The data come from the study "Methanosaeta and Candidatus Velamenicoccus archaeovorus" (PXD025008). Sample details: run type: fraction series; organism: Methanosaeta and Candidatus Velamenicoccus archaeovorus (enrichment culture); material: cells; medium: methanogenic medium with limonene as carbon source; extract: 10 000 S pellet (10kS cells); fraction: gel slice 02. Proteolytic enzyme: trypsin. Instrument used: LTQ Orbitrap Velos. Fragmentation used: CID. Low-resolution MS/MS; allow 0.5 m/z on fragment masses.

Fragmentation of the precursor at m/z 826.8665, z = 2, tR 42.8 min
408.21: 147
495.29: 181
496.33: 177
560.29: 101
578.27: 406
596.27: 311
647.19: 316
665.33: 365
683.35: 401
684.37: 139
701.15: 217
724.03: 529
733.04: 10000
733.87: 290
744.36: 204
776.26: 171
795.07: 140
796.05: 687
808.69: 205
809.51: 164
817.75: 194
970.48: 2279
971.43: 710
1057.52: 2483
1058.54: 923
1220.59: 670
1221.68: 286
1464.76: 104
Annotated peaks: 496.33 y4 | 578.27 b5-H2O | 596.27 b5 | 665.33 b6-H2O | 683.35 b6 | 684.37 b6 isotope | 724.03 y12-H2O^2 | 733.04 y12^2 | 744.36 y6 | 970.48 y8 | 971.43 y8 isotope | 1057.52 y9 | 1058.54 y9 isotope | 1220.59 y10 | 1221.68 y10 isotope
Peptide candidates: {"TSPFYSPETM[Oxidation]SSFR": "99%"}
Chemical formula: C73H105N17O25S
Calculated mass: 1651.7188 Da
Bond coverage: 6 of 13
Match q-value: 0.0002